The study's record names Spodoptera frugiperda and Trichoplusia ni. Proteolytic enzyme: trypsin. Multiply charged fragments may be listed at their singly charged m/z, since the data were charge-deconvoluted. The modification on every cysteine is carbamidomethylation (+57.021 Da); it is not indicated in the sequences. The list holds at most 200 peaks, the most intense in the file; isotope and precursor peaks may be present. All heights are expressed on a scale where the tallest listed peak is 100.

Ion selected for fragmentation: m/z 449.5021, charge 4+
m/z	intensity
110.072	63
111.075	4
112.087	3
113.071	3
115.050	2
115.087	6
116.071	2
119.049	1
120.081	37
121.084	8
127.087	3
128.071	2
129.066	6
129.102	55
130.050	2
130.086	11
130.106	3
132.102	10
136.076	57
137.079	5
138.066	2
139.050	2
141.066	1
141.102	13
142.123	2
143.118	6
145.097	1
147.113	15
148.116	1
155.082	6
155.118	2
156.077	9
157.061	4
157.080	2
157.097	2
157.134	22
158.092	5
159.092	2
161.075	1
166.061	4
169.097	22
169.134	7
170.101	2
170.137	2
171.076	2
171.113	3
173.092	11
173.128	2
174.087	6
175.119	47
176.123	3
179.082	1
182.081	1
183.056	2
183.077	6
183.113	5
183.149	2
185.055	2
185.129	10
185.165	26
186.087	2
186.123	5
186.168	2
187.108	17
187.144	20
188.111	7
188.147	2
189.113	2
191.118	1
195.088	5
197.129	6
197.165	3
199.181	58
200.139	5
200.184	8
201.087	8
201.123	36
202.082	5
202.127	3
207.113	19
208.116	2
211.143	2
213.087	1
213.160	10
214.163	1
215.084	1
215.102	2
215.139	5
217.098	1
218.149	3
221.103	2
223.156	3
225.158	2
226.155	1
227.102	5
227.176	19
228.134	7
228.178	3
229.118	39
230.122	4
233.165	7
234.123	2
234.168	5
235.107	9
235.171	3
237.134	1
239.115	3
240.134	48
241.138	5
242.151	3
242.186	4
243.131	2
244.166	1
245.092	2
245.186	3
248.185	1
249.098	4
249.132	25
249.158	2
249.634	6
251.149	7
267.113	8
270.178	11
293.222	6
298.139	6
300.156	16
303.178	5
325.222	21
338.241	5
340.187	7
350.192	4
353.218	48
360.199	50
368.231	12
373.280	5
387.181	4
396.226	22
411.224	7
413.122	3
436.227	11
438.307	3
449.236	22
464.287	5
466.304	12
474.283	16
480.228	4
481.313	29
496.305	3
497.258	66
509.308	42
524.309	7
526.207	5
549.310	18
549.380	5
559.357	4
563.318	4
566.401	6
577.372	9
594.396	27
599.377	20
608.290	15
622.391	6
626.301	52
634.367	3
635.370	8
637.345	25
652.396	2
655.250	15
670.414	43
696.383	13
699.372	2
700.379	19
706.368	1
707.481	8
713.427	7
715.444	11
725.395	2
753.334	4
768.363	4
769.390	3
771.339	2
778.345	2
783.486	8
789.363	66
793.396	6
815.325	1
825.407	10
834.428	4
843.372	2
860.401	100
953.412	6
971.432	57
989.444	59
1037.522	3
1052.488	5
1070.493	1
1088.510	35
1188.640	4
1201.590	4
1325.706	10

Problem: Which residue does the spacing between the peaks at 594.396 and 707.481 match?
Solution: The gap comes to 113.085. The residue that fits is leucine or isoleucine (L/I), residue mass 113.084.

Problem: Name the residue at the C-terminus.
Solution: Arginine, written R.

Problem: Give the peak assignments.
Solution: 110.072 imm. H, 111.075 imm. H isotope, 112.087 imm. R-NH3, 136.076 imm. Y, 137.079 imm. Y isotope, 141.102 PA-CO internal, 157.134 AL-CO internal, 158.092 y1-NH3+, 169.097 PA internal, 170.101 PA internal isotope, 173.092 EA-CO internal, 175.119 y1+, 176.123 y1+ isotope, 183.077 EA-H2O internal, 185.129 AL internal, 185.165 IV-CO internal, 186.087 GQ internal, 186.168 IV-CO internal isotope, 195.088 HG internal, 197.129 b4-NH3++, 199.181 LI-CO internal, 200.184 LI-CO internal isotope, 201.087 EA internal, 201.123 VE-CO internal, 202.127 VE-CO internal isotope, 207.113 AY-CO internal, 208.116 AY-CO internal isotope, 213.160 IV internal, 214.163 IV internal isotope, 225.158 b2-NH3+, 226.155 KP internal, 227.176 LI internal, 228.178 LI internal isotope, 229.118 VE internal, 230.122 VE internal isotope, 235.107 AY internal, 240.134 PAA internal, 241.138 PAA internal isotope, 242.186 b2+, 249.132 y4++, 249.634 y4++ isotope, 300.156 VEA internal, 303.178 y2+, 353.218 PAAL internal, 360.199 y3+, 368.231 KPAA internal, 464.287 b5-NH3+, 466.304 PAALI internal, 480.228 y4-NH3+, 481.313 b5+, 497.258 y4+, 566.401 a6+, 577.372 b6-NH3+, 594.396 b6+, 608.290 y5-H2O+, 626.301 y5+, 707.481 b7+, 789.363 y6+, 843.372 y7-NH3+, 860.401 y7+, 971.432 y8-H2O+, 989.444 y8+, 1070.493 y9-H2O+, 1088.510 y9+, 1201.590 y10+

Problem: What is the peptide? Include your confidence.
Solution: IKPAALIVEAYEHGQR
P(correct): 99%
Alternatives: n/a